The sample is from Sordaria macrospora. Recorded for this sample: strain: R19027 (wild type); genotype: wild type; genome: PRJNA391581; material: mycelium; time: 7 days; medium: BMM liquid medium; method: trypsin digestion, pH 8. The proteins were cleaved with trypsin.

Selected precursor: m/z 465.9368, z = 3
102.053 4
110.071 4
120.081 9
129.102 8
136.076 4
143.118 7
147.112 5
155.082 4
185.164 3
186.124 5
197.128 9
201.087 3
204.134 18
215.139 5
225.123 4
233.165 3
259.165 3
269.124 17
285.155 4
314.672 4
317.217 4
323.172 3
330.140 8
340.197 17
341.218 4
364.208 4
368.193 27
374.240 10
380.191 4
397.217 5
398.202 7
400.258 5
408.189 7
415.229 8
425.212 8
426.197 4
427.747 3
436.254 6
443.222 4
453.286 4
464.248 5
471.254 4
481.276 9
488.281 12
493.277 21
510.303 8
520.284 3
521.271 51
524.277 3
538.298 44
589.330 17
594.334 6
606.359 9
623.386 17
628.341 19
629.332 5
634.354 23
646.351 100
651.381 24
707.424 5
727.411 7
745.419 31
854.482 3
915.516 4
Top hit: PGNVLGLVGTNGIGK - 0.99
Mods: none
Molecular formula: C61H106N18O19
Monoisotopic mass: 1394.7882 Da
Precursor mass error: +0.3 ppm
Matched intensity: 74%
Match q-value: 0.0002
Taxon: Sordaria macrospora
Matched peaks: y(1)+ (147.112), y(2)+ (204.134), y(3)+ (317.217), y(4)+ (374.240), y(5)+ (488.281), y(6)+ (589.330), y(7)+ (646.351), y(8)+ (745.419), y(10)+ (915.516), b(2)+ (155.082), b(3)+ (269.124), b(4)+ (368.193), b(5)+ (481.276), b(6)+ (538.298), b(7)+ (651.381), y(1)-H2O+ (129.102), y(2)-H2O+ (186.124), y(5)-NH3+ (471.254), y(7)-H2O+ (628.341), y(7)-H2O++ (314.672), y(8)-H2O+ (727.411), y(8)-H2O++ (364.208), b(5)-NH3+ (464.248), b(6)-H2O+ (520.284), b(6)-NH3+ (521.271), b(7)-NH3+ (634.354), a(4)+ (340.197), a(6)+ (510.303), a(7)+ (623.386), NGI internal (285.155), GTNG internal (330.140)